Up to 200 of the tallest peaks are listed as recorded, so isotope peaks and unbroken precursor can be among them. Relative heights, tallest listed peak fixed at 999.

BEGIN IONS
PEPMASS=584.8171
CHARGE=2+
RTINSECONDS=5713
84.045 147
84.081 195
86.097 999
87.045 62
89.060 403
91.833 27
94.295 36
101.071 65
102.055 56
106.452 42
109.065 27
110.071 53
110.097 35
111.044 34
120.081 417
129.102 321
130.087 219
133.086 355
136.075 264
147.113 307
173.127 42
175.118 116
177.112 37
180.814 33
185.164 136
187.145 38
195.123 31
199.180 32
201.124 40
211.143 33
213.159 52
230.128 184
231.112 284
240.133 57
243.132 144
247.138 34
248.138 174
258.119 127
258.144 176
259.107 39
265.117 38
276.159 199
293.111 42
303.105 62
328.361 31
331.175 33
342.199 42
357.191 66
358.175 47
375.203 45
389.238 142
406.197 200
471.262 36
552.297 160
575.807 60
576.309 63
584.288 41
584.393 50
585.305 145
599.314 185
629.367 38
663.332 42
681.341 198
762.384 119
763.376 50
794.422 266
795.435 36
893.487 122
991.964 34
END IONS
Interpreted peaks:
mz,ion
147.113,y1
276.159,y2
389.238,y3
552.297,y4
681.341,y5
794.422,y6
375.203,b3
893.487,b7
129.102,y1-H2O
130.087,y1-NH3
258.144,y2-H2O
663.332,y5-H2O
258.119,b2-H2O
259.107,b2-NH3
357.191,b3-H2O
358.175,b3-NH3
471.262,b4-NH3
599.314,b5-H2O
762.384,b6-H2O
763.376,b6-NH3
101.071,a1
248.138,a2
575.807,precursor-H2O^2
576.309,precursor-NH3^2
185.164,internal VL-CO
213.159,internal VL
243.132,internal LE
265.117,internal EY-CO
293.111,internal EY
342.199,internal VLE
406.197,internal LEY
84.045,Imm-E-H2O
84.081,Imm-K-NH3
86.097,Imm-L/I
102.055,Imm-E
120.081,Imm-F
136.075,Imm-Y
795.435,y6 isotope
First choice: QFVLEYLEK
Confidence: secure
Competing matches: none
Modifications: none | Theoretical neutral mass: 1167.6176 Da | Precursor error: +1.8 ppm | Share of listed intensity explained: 71% | Bond coverage: 6 of 8 | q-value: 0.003 | Order not shown by the fragments: Q1-V3

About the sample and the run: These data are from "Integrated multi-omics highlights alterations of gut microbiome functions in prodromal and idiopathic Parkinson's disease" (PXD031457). Experimental condition: organism: human gut metagenome; material: feces. Proteins were subjected to digestion with trypsin. The experiment used Q Exactive HF as its mass spectrometer.